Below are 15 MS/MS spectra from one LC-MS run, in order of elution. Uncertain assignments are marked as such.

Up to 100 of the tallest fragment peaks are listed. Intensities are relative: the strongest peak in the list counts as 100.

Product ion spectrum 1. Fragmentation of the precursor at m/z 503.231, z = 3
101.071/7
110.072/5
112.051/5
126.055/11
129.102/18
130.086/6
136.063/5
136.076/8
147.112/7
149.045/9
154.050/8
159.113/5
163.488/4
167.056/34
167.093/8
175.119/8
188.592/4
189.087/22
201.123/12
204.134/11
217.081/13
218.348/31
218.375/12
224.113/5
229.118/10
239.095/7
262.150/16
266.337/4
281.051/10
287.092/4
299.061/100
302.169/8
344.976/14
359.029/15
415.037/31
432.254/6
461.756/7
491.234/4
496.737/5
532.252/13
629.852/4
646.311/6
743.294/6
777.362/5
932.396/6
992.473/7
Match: SEDIASQSNKEN(deam)GK (fairly confident); SEDIASQSN(deam)KENGK (doubtful)
Elemental formula: C59H98N18O28
Neutral mass: 1506.671 Da
Labelled peaks for the leading candidate: 101.071: immonium Q | 129.102: y1-H2O+ | 130.086: y1-NH3+ | 147.112: y1+ | 189.087: a2+ | 204.134: y2+ | 217.081: b2+ | 496.737: y9++ | 532.252: y10++ | 646.311: y12++ | 777.362: y7+ | 932.396: b9+ | 992.473: y9+

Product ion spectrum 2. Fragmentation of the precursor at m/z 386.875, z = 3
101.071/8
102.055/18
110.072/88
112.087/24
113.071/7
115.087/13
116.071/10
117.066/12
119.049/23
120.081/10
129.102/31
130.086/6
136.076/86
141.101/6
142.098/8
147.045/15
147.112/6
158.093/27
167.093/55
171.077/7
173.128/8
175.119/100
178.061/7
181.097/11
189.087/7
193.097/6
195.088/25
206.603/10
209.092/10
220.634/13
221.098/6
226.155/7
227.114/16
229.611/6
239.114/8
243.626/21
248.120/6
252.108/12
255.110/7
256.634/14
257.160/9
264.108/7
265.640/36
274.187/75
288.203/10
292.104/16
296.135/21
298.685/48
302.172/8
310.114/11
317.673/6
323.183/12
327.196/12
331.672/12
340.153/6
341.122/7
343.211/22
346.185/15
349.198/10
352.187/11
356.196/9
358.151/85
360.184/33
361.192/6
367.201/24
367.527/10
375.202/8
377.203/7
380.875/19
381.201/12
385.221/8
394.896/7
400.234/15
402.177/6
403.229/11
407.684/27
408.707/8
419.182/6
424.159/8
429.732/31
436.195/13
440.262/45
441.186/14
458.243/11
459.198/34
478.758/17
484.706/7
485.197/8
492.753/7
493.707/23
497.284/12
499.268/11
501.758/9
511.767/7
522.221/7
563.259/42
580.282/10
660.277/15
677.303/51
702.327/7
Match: SRFD(cam)RPPAR (tentative); (cam)-SRFDRPPAR (doubtful)
Neutral mass: 1157.603 Da
Labelled peaks for the leading candidate: 112.087: immonium R-NH3 | 120.081: immonium F | 158.093: y1-NH3+ | 175.119: y1+ | 220.634: y4++ | 227.114: b2-NH3+ | 298.685: y5++ | 343.211: y3+ | 360.184: b5++ | 380.875: prec-H2O+++ | 381.201: prec-NH3+++ | 408.707: b6++ | 440.262: y4+ | 458.243: y7++ | 492.753: b8++ | 563.259: b4+ | 702.327: b5-NH3+

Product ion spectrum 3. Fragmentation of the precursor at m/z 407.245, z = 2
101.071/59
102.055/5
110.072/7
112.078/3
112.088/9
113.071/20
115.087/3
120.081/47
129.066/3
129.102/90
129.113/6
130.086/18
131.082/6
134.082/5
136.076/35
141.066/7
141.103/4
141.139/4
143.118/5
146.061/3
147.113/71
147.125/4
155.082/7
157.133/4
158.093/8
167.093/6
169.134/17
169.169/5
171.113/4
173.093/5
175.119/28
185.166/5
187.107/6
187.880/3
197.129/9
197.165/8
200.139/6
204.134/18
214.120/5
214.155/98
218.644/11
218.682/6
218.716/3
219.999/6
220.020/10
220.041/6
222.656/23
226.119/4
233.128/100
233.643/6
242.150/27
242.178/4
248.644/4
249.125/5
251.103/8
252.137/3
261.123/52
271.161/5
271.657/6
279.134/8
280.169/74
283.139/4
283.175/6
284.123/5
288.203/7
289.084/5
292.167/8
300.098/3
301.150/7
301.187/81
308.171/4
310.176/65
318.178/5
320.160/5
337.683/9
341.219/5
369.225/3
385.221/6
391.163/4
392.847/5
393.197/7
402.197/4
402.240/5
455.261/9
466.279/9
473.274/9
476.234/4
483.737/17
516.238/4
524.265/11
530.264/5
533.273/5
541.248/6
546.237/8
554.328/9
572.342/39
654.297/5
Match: (cam)-ALVATPGK (fairly confident)
Elemental formula: C36H64N10O11
Neutral mass: 812.475 Da
Labelled peaks: 101.071: a1+ | 129.066: b1+ | 129.102: y1-H2O+ | 130.086: y1-NH3+ | 147.113: y1+ | 187.107: y2-NH3+ | 204.134: y2+ | 214.155: a2+ | 242.150: b2+ | 283.175: y3-H2O+ | 301.187: y3+ | 341.219: b3+ | 402.240: y4+ | 455.261: y5-H2O+ | 473.274: y5+ | 554.328: y6-H2O+ | 572.342: y6+

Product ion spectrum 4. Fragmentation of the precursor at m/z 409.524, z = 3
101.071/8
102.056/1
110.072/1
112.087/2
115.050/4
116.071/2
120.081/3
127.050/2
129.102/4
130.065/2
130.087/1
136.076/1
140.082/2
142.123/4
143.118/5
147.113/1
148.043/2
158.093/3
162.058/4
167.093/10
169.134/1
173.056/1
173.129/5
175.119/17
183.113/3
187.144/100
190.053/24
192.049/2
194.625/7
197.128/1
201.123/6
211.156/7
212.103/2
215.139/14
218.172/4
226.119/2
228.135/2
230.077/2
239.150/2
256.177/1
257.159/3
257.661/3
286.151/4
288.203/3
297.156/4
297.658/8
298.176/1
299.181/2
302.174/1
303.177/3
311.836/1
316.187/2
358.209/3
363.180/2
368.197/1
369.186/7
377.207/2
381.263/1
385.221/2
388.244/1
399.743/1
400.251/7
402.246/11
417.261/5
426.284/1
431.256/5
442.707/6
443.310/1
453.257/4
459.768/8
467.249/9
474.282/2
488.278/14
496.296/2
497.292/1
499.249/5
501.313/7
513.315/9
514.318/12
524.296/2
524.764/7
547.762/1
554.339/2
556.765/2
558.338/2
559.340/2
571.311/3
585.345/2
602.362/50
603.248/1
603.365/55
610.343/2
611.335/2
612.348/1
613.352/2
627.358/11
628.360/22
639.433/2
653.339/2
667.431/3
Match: none found
Neutral mass: 1225.550 Da

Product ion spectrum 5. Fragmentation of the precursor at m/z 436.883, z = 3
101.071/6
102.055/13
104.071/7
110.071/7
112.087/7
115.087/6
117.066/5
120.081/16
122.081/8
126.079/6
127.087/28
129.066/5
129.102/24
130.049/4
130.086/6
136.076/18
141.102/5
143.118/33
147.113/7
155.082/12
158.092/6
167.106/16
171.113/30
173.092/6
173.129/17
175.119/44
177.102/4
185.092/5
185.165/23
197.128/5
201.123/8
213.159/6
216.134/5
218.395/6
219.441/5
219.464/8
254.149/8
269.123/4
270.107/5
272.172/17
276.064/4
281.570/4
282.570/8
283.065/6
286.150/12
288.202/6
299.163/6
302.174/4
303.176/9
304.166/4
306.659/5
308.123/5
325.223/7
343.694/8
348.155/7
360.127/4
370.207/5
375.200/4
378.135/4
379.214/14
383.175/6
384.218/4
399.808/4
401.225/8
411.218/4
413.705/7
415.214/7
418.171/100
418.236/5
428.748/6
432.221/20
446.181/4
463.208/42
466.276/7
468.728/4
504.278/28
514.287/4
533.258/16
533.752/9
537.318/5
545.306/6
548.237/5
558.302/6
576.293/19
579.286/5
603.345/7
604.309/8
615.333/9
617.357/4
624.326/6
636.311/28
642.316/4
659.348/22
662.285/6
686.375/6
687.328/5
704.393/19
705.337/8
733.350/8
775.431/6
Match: no confident match
Neutral mass: 1307.627 Da

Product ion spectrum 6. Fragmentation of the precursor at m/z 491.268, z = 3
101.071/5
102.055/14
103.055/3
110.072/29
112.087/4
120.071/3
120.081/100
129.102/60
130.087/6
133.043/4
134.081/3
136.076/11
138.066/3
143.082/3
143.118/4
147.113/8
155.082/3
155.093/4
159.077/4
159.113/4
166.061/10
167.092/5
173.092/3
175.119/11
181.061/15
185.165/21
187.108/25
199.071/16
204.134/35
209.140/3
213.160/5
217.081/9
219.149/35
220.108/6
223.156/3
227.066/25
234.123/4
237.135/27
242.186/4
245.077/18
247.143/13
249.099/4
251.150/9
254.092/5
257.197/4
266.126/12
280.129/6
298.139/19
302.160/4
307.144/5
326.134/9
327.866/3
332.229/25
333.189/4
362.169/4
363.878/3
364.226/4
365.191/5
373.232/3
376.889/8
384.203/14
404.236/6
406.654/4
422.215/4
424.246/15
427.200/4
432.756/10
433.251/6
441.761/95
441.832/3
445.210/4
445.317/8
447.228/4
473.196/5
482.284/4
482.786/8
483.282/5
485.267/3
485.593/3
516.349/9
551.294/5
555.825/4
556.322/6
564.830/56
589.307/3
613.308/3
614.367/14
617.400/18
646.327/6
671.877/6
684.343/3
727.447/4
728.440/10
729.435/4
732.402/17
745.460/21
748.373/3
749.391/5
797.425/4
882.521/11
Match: EDVFVHQTAIK(cam)K (leaning)
Neutral mass: 1470.782 Da
Labelled peaks: 101.071: immonium Q | 102.055: a1+ | 110.072: immonium H | 120.081: immonium F | 129.102: y1-H2O+ | 130.087: y1-NH3+ | 147.113: y1+ | 155.082: int. TA-H2O | 173.092: int. TA | 209.140: int. VH-CO | 217.081: a2+ | 219.149: int. VF-CO | 227.066: b2-H2O+ | 237.135: int. VH | 245.077: b2+ | 247.143: int. VF | 266.126: int. HQ | 326.134: b3-H2O+ | 332.229: y2+ | 362.169: int. DVF | 364.226: y6-H2O++ | 365.191: int. VHQ | 373.232: y6++ | 376.889: y9+++ | 384.203: int. FVH | 432.756: y7-H2O++ | 433.251: y7-NH3++ | 441.761: y7++ | 445.317: y3+ | 482.786: y8-NH3++ | 485.267: prec-H2O+++ | 485.593: prec-NH3+++ | 516.349: y4+ | 555.825: y9-H2O++ | 556.322: y9-NH3++ | 564.830: y9++ | 614.367: y10++ | 617.400: y5+ | 671.877: y11++ | 727.447: y6-H2O+ | 745.460: y6+ | 882.521: y7+

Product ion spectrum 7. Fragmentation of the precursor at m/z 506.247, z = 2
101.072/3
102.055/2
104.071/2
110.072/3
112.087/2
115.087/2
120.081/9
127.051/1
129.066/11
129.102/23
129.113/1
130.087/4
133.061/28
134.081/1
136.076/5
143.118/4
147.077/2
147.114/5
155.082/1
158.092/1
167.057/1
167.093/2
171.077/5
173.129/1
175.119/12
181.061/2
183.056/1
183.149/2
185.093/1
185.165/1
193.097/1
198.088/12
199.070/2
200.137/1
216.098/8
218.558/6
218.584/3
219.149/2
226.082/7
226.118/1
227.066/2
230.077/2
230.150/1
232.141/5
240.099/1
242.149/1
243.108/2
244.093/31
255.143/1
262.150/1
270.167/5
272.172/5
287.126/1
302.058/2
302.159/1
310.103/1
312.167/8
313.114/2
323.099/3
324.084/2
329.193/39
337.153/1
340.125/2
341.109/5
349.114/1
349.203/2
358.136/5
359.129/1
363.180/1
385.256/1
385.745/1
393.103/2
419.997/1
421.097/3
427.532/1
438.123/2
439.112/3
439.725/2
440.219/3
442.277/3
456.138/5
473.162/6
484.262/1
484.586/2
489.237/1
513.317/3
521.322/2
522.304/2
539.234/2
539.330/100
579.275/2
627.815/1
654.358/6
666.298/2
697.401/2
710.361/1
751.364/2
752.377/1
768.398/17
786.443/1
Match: N(deam)QNDPLPGR (leaning); NQ(deam)NDPLPGR (doubtful)
Neutral mass: 1010.479 Da
Labelled peaks for the leading candidate: 101.072: immonium Q | 112.087: immonium R-NH3 | 129.113: immonium R | 155.082: int. PG | 158.092: y1-NH3+ | 175.119: y1+ | 216.098: a2+ | 226.082: b2-H2O+ | 227.066: b2-NH3+ | 230.077: int. ND | 232.141: y2+ | 243.108: int. QN | 244.093: b2+ | 270.167: y5++ | 312.167: y3-NH3+ | 329.193: y3+ | 340.125: b3-H2O+ | 341.109: b3-NH3+ | 358.136: b3+ | 439.725: y8-H2O++ | 440.219: y8-NH3++ | 442.277: y4+ | 456.138: b4-NH3+ | 473.162: b4+ | 522.304: y5-NH3+ | 539.330: y5+ | 654.358: y6+ | 768.398: y7+

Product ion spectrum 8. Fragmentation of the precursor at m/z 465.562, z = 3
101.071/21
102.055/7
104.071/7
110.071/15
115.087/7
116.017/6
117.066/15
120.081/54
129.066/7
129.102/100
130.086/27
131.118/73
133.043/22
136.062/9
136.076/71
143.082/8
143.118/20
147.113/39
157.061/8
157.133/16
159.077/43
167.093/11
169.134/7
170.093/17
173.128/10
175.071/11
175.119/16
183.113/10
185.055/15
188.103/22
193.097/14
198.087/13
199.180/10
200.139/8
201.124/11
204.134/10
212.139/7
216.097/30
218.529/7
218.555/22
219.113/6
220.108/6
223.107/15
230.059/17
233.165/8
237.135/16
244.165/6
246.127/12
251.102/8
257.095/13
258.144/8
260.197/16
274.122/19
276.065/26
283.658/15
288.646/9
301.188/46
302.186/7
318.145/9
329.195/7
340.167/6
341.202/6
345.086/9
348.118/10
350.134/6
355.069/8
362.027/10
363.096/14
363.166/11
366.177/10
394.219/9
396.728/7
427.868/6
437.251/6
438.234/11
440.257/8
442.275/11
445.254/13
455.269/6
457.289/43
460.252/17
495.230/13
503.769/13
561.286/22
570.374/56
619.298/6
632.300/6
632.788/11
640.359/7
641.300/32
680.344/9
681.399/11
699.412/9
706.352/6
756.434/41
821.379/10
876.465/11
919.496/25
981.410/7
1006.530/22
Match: LC(cam)DSYE(cam)IRPGK (leaning)
Neutral mass: 1393.664 Da
Labelled peaks: 129.102: y1-H2O+ | 130.086: y1-NH3+ | 133.043: immonium C(cam) | 136.076: immonium Y | 147.113: y1+ | 204.134: y2+ | 246.127: a2+ | 274.122: b2+ | 301.188: y3+ | 345.086: int. C(cam)DS-H2O | 363.096: int. C(cam)DS | 427.868: y10+++ | 440.257: y4-NH3+ | 457.289: y4+ | 460.252: y7++ | 503.769: y8++ | 561.286: y9++ | 570.374: y5+ | 632.300: y10-H2O++ | 632.788: y10-NH3++ | 641.300: y10++ | 756.434: y6+ | 919.496: y7+ | 1006.530: y8+

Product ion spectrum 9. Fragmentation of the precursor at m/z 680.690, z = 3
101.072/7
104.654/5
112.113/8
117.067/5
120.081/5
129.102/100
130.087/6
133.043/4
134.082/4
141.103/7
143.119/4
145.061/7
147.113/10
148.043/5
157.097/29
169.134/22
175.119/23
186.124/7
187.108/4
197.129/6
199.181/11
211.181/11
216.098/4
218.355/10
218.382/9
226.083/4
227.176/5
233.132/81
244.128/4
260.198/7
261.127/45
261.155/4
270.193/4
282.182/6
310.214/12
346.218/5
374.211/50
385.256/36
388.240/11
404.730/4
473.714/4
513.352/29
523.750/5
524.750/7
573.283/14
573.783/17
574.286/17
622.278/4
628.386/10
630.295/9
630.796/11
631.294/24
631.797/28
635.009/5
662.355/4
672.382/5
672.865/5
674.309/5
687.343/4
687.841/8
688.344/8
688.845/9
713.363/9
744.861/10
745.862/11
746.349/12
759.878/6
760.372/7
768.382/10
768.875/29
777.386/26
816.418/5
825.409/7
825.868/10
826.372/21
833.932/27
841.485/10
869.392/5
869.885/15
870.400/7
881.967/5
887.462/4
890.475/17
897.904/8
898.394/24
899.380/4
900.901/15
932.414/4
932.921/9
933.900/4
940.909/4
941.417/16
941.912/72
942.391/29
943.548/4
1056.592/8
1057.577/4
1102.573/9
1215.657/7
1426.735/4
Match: M(ox)ILIQD(-h2o)GSQNTNVDKPLR (leaning); M(ox)ILIQDGS(-h2o)QNTNVDKPLR (doubtful)
Neutral mass: 2039.048 Da
Labelled peaks for the leading candidate: 101.072: immonium Q | 175.119: y1+ | 197.129: b2-CH4SO+ | 233.132: a2+ | 261.127: b2+ | 270.193: y2-H2O+ | 310.214: b3-CH4SO+ | 346.218: a3+ | 374.211: b3+ | 385.256: y3+ | 513.352: y4+ | 628.386: y5+ | 713.363: y13++ | 768.382: y14-H2O++ | 768.875: y14-NH3++ | 777.386: y14++ | 825.409: y15-NH3++ | 833.932: y15++ | 841.485: y7+ | 881.967: y16-NH3++ | 890.475: y16++ | 1056.592: y9+

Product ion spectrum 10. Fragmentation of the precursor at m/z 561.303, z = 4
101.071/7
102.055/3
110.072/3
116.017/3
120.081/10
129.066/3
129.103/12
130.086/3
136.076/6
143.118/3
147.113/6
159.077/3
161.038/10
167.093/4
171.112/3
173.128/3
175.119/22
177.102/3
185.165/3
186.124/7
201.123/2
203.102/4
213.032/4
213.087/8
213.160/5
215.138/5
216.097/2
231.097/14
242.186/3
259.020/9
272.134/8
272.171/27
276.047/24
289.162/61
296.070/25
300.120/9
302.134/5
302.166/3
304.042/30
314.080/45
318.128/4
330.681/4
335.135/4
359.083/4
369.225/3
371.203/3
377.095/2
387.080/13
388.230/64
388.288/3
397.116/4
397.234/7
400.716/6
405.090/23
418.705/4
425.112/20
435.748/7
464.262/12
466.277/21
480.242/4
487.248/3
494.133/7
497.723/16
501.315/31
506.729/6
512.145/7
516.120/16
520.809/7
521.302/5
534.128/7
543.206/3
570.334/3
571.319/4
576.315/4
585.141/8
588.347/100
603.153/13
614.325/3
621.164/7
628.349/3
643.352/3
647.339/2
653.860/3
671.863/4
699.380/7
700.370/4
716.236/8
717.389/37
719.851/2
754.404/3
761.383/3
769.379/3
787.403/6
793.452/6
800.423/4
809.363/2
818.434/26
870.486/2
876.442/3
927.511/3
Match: KLASQGDSISSQLGPIH(cam)PPPR (tentative)
Neutral mass: 2241.183 Da
Labelled peaks: 101.071: immonium Q | 110.072: immonium H | 175.119: y1+ | 242.186: b2+ | 272.171: y2+ | 330.681: y5++ | 369.225: y3+ | 435.748: y7++ | 464.262: y8++ | 466.277: y4+ | 520.809: y9++ | 576.315: y10-NH3++ | 628.349: y11++ | 671.863: y12++ | 700.370: b7+ | 769.379: b8-H2O+ | 787.403: b8+ | 870.486: y7+ | 927.511: y8+

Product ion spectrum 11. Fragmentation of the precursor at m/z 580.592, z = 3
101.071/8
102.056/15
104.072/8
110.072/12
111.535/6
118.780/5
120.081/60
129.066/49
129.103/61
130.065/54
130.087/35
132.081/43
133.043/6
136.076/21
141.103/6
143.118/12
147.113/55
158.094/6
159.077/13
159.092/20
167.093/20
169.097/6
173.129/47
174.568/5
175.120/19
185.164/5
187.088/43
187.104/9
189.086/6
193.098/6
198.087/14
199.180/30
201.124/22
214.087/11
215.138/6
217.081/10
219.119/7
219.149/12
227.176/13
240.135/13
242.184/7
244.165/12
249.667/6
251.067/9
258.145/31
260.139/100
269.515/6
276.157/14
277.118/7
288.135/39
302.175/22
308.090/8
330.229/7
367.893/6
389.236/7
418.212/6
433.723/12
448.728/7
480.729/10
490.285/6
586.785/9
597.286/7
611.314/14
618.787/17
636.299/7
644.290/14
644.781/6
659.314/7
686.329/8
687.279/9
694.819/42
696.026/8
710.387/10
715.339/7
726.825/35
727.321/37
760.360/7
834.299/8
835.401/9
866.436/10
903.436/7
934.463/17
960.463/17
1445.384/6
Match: TWTDFEH(cam)M(ox)ETIEK (tentative); TWTDFEHM(ox)E(cam)TIEK (doubtful)
Neutral mass: 1738.754 Da
Labelled peaks for the leading candidate: 102.056: immonium E | 110.072: immonium H | 120.081: immonium F | 129.103: y1-H2O+ | 130.087: y1-NH3+ | 147.113: y1+ | 159.092: immonium W | 258.145: y2-H2O+ | 260.139: a2+ | 276.157: y2+ | 288.135: b2+ | 389.236: y3+ | 448.728: y7-CH4SO++ | 480.729: y7++ | 490.285: y4+ | 586.785: y9-CH4SO++ | 618.787: y9++ | 694.819: y11-CH4SO++ | 726.825: y11++ | 727.321: y11++ isotope | 960.463: y7+

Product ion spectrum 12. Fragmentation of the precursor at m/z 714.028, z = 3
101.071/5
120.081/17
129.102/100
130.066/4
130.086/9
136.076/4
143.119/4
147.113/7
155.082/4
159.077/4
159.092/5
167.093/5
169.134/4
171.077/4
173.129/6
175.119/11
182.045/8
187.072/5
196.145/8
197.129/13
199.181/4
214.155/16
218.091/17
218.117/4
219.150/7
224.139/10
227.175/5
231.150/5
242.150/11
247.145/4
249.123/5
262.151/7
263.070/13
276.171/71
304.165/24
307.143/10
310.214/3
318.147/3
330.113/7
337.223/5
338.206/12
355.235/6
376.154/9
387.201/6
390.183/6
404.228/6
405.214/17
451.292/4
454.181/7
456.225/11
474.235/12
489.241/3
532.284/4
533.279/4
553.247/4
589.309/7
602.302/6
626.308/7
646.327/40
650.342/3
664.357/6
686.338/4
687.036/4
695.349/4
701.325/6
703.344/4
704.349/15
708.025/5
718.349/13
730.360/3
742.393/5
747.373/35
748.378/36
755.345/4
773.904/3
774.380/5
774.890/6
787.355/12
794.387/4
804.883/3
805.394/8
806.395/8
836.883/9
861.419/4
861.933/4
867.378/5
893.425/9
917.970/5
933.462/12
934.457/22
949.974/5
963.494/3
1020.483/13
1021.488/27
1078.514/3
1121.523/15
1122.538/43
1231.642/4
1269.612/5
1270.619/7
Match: QLILVGDH(cam)C(cam)QLGPVVM(ox)C(cam)K (leaning)
Neutral mass: 2139.062 Da
Labelled peaks: 101.071: a1+ | 129.102: y1-H2O+ | 130.086: y1-NH3+ | 147.113: y1+ | 214.155: a2+ | 224.139: b2-H2O+ | 242.150: b2+ | 307.143: y2+ | 318.147: y5-NH3++ | 337.223: b3-H2O+ | 338.206: b3-NH3+ | 355.235: b3+ | 390.183: y3-CH4SO+ | 451.292: b4-NH3+ | 454.181: y3+ | 553.247: y4+ | 602.302: b10-H2O++ | 701.325: y11++ | 708.025: prec-H2O+++ | 742.393: y7-CH4SO+ | 787.355: y13++ | 804.883: y14-CH4SO++ | 806.395: y7+ | 836.883: y14++ | 893.425: y15++ | 917.970: y16-CH4SO++ | 949.974: y16++

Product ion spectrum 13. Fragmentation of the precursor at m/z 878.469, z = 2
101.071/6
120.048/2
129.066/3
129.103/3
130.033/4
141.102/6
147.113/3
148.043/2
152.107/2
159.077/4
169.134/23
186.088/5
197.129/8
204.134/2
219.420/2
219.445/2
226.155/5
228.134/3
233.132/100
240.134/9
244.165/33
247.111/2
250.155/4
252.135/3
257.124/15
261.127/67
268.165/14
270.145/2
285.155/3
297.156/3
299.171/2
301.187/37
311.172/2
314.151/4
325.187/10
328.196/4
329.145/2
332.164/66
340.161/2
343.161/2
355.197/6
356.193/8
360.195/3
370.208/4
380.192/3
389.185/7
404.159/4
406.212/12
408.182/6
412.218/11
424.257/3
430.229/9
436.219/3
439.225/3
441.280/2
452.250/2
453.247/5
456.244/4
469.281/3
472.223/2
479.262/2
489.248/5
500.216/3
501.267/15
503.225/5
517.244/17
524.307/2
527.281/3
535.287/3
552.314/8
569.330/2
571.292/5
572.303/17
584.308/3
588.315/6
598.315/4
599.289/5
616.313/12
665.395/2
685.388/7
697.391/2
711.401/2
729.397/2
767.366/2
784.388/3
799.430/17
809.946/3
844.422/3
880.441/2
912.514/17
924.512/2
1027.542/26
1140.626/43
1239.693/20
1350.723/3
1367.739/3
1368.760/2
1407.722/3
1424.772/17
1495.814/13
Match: M(ox)IAGQVLDINLAAE(cam)PK (leaning)
Neutral mass: 1754.923 Da
Labelled peaks: 101.071: immonium Q | 120.048: a1+ | 129.066: int. AG | 129.103: y1-H2O+ | 147.113: y1+ | 186.088: int. GQ | 197.129: b2-CH4SO+ | 226.155: y2-H2O+ | 228.134: int. QV | 233.132: a2+ | 244.165: y2+ | 257.124: int. AGQ | 261.127: b2+ | 268.165: b3-CH4SO+ | 285.155: int. GQV | 299.171: int. NLA | 314.151: b3-H2O+ | 325.187: b4-CH4SO+ | 329.145: int. AAE(cam) | 332.164: b3+ | 343.161: int. DIN | 356.193: int. AGQV | 370.208: int. IAGQ | 389.185: b4+ | 412.218: y3-H2O+ | 430.229: y3+ | 453.247: b5-CH4SO+ | 456.244: int. QVLD | 489.248: a5+ | 500.216: b5-NH3+ | 501.267: y4+ | 517.244: b5+ | 552.314: b6-CH4SO+ | 572.303: y5+ | 588.315: a6+ | 599.289: b6-NH3+ | 616.313: b6+ | 665.395: b7-CH4SO+ | 685.388: y6+ | 729.397: b7+ | 799.430: y7+ | 844.422: b8+ | 912.514: y8+ | 1027.542: y9+ | 1140.626: y10+ | 1239.693: y11+ | 1350.723: y12-NH3+ | 1424.772: y13+ | 1495.814: y14+

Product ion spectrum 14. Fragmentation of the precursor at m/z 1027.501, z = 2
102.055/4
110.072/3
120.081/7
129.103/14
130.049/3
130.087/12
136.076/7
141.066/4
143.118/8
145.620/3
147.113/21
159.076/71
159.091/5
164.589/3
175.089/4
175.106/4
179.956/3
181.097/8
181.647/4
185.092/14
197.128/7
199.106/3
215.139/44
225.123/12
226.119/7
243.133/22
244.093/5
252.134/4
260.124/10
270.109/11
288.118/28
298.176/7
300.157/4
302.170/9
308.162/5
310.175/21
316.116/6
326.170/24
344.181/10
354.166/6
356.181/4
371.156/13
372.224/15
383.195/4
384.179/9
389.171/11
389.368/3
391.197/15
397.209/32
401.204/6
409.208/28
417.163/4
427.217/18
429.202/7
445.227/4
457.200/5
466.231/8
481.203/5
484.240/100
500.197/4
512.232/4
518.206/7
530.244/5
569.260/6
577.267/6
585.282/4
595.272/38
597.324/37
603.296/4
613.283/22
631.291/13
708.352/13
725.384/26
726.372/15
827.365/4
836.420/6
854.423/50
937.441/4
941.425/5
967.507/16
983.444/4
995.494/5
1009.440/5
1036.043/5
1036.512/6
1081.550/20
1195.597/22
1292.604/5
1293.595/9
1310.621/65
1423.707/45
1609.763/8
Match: no reliable match
Neutral mass: 2052.987 Da

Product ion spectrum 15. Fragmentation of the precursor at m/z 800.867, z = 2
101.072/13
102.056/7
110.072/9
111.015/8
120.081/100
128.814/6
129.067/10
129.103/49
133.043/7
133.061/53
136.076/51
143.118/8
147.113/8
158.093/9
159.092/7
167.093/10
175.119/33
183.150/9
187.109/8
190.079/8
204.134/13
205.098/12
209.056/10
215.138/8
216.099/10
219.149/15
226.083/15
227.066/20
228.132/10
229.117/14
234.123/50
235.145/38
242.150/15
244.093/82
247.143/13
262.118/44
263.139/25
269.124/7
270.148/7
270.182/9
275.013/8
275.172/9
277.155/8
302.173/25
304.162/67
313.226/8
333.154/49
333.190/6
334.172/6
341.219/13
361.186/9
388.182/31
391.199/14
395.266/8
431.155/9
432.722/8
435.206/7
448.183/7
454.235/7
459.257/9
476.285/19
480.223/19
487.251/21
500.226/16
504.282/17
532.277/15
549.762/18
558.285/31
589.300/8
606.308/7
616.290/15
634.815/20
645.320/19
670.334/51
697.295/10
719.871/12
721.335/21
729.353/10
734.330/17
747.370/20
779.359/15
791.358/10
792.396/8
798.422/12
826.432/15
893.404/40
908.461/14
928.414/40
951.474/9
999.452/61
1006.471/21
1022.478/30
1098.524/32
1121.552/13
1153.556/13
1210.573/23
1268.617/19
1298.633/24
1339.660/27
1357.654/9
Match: DQFGFINYEVGD(-h2o)SK (leaning); DQFGFINYEVGDS(-h2o)K (doubtful)
Neutral mass: 1599.719 Da
Labelled peaks for the leading candidate: 101.072: immonium Q | 102.056: immonium E | 120.081: immonium F | 129.103: y1-H2O+ | 136.076: immonium Y | 147.113: y1+ | 216.099: a2+ | 226.083: b2-H2O+ | 227.066: b2-NH3+ | 244.093: b2+ | 333.154: int. QFG | 388.182: y4+ | 391.199: int. INY | 431.155: b4-NH3+ | 448.183: b4+ | 480.223: int. QFGF | 487.251: y5+ | 616.290: y6+ | 779.359: y7+ | 893.404: y8+ | 1006.471: y9+ | 1153.556: y10+ | 1210.573: y11+ | 1357.654: y12+

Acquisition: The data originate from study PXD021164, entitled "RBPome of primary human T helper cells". The sample was prepared from Homo sapiens. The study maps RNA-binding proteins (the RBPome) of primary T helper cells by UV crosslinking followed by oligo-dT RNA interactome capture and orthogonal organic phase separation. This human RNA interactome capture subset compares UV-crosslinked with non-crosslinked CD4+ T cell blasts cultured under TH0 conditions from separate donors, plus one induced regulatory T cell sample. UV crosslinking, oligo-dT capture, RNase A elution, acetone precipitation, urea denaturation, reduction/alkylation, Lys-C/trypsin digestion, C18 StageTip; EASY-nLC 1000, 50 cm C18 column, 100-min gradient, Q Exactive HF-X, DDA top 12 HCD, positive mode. Recorded for this sample: material: CD4+ T helper cells (TH0 culture); treatment: UV crosslinking; extract: oligo-dT RNA interactome capture eluate, RNase treated. Digest: trypsin. Method used for fragmentation: HCD.